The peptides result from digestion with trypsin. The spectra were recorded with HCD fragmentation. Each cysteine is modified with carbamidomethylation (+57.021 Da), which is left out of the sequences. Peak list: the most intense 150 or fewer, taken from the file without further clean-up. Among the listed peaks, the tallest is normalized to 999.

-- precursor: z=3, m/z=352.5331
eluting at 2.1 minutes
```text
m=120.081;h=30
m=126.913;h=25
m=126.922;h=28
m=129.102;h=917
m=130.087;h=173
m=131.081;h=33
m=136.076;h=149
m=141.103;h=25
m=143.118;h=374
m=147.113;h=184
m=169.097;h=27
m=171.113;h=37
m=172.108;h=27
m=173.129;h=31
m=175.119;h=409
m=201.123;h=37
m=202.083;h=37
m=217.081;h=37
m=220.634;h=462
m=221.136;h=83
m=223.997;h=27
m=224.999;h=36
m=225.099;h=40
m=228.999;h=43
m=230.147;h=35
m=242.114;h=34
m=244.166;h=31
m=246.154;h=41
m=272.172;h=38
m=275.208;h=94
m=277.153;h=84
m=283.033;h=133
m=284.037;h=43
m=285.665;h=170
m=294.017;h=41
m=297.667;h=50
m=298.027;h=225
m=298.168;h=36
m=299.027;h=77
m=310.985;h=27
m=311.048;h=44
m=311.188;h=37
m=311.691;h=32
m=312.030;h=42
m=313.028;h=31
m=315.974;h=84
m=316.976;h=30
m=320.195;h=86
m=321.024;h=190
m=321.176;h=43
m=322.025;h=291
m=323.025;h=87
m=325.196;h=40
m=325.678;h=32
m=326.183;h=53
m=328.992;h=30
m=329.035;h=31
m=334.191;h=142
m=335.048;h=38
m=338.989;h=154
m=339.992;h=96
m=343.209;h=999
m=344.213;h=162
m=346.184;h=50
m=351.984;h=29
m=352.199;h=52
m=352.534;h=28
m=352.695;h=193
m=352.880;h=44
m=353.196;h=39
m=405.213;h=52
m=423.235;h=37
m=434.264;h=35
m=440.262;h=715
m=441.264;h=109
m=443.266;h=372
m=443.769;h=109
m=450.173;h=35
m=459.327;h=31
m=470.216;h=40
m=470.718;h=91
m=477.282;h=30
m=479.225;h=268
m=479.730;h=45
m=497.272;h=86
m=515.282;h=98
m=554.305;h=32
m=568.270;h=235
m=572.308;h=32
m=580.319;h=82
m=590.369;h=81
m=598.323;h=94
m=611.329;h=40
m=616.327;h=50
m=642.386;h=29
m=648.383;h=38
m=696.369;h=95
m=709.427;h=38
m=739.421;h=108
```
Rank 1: KTVEGTPPAR - 99%
Mods: none
Molecular formula: C45H78N14O15
Calculated mass: 1054.5771 Da
Precursor error: +0.3 ppm
Matched intensity: 34%
Backbone bonds with an ion: 7 of 9
Measured neutral mass: 1054.577 Da
Assignments: [(343.21, "y3"), (440.26, "y4"), (220.63, "y4++"), (175.12, "y1"), (344.21, "y3 13C"), (441.26, "y4 13C"), (515.28, "b5"), (598.32, "y6"), (497.27, "b5-H2O"), (221.14, "y4++ 13C"), (580.32, "y6-H2O"), (326.18, "y3-NH3"), (405.21, "y8-NH3++"), (616.33, "b6"), (246.15, "y2"), (325.20, "y3-H2O"), (423.24, "y4-NH3"), (230.15, "b2"), (352.53, "precursor+++"), (172.11, "y3++")]